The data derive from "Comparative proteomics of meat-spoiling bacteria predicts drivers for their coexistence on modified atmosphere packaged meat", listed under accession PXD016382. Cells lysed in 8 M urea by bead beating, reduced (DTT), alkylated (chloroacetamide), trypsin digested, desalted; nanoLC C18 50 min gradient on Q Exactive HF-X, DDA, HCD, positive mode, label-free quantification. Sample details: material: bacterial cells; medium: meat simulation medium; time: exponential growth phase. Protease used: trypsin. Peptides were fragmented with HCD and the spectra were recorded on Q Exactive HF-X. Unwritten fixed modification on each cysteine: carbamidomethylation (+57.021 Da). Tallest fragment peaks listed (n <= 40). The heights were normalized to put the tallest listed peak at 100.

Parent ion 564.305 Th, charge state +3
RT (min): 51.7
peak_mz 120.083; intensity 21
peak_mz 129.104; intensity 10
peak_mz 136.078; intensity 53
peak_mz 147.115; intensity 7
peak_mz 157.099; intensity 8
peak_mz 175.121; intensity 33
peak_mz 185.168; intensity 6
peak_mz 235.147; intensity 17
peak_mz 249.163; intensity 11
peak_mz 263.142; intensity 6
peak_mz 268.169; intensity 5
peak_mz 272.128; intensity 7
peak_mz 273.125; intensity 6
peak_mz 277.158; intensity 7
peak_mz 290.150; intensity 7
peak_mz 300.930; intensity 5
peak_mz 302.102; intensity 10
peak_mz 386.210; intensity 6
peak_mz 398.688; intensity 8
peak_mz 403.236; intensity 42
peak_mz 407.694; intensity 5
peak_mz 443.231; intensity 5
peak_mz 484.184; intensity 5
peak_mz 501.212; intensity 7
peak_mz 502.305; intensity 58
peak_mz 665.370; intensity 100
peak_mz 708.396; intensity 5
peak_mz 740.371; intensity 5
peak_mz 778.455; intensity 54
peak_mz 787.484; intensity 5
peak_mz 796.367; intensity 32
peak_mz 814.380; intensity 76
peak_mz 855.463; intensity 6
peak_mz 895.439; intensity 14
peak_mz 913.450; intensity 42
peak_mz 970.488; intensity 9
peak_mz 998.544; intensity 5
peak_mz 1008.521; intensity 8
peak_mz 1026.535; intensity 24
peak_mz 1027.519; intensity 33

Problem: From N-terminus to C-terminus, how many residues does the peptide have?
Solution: The peptide has 14 residues.

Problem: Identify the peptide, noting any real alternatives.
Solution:
#1 EAIRDNDVLYVLDR | 99%

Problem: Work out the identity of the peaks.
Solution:
| m/z | ion |
|---|---|
| 136.078 | imm(Y) |
| 175.121 | y1 |
| 235.147 | int(YV-CO) |
| 249.163 | int(LY-CO) |
| 263.142 | int(YV) |
| 273.125 | y2-NH3 |
| 277.158 | int(LY) |
| 290.150 | y2 |
| 386.210 | y3-NH3 |
| 398.688 | b7-H2O 2+ |
| 403.236 | y3 |
| 407.694 | b7 2+ |
| 501.212 | int(RDND) |
| 502.305 | y4 |
| 665.370 | y5 |
| 778.455 | y6 |
| 796.367 | b7-H2O |
| 814.380 | b7 |
| 895.439 | b8-H2O |
| 913.450 | b8 |
| 998.544 | a9 |
| 1008.521 | b9-H2O |
| 1026.535 | b9 |